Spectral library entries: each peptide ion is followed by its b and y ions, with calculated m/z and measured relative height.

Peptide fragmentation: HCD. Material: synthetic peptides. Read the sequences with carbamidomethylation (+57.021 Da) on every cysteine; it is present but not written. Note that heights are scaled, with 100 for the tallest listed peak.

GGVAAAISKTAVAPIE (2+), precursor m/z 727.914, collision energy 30
358.197 [100%] <y3+>
427.230 [34%] <b6+>
429.234 [31%] <y4+>
1097.631 [23%] <b13+>
540.314 [19%] <b7+>
214.119 [17%] <b3+>
1026.594 [14%] <b12+>
261.145 [13%] <y2+>
285.156 [13%] <b4+>
356.193 [13%] <b5+>
927.526 [12%] <b11+>
915.515 [10%] <y9+>
627.346 [8%] <b8+>
828.483 [7%] <y8+>
856.489 [6%] <b10+>
1028.599 [6%] <y10+>
1099.636 [5%] <y11+>
148.060 [4%] <y1+>
700.388 [4%] <y7+>
755.441 [4%] <b9+>
464.267 [3%] <b11++>
599.340 [3%] <y6+>
513.801 [2%] <b12++>
549.319 [2%] <b13++>
597.846 [2%] <b14++>
670.893 [2%] <y14++>

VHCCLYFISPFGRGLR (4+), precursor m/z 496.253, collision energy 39
445.254 [100%] <y8++>
575.330 [93%] <y10++>
501.796 [82%] <y9++>
401.738 [49%] <y7++>
557.196 [45%] <b4+>
175.119 [41%] <y1+>
237.135 [40%] <b2+>
670.280 [32%] <b5+>
397.165 [30%] <b3+>
656.862 [21%] <y11++>
833.343 [14%] <b6+>
802.468 [9%] <y7+>
353.211 [7%] <y6++>
889.500 [7%] <y8+>
345.224 [6%] <y3+>
268.161 [5%] <y7+++>
288.203 [3%] <y2+>

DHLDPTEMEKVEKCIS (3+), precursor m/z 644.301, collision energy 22
839.905 [100%] <y14++>
253.093 [79%] <b2+>
725.849 [67%] <y12++>
783.363 [60%] <y13++>
481.204 [33%] <b4+>
366.177 [29%] <b3+>
562.278 [21%] <y9++>
106.050 [19%] <y1+>
219.134 [19%] <y2+>
712.822 [19%] <b12++>
856.885 [19%] <b14++>
648.300 [14%] <b11++>
776.869 [14%] <b13++>
808.347 [14%] <b7+>
735.371 [12%] <y6+>
432.236 [10%] <y7++>
863.466 [10%] <y7+>
1068.430 [10%] <b9+>
379.165 [7%] <y3+>
507.260 [7%] <y4+>
636.302 [7%] <y5+>
110.071 [2%] <immonium H>

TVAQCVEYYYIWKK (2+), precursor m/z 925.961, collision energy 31
201.123 [100%] <b2+>
1192.604 [77%] <y8+>
1451.703 [74%] <y10+>
461.287 [70%] <y3+>
825.903 [58%] <y12++>
1291.672 [55%] <y9+>
1063.561 [43%] <y7+>
275.208 [37%] <y2+>
574.371 [35%] <y4+>
737.434 [33%] <y5+>
900.498 [33%] <y6+>
1650.798 [30%] <y12+>
272.160 [25%] <b3+>
726.355 [23%] <y10++>
400.219 [19%] <b4+>
1579.761 [16%] <y11+>
790.384 [15%] <y11++>
560.250 [14%] <b5+>
147.113 [13%] <y1+>
788.361 [5%] <b7+>
875.437 [5%] <y13++>
1114.487 [5%] <b9+>
659.318 [4%] <b6+>
951.424 [4%] <b8+>
1277.551 [3%] <b10+>
646.340 [2%] <y9++>
1390.635 [2%] <b11+>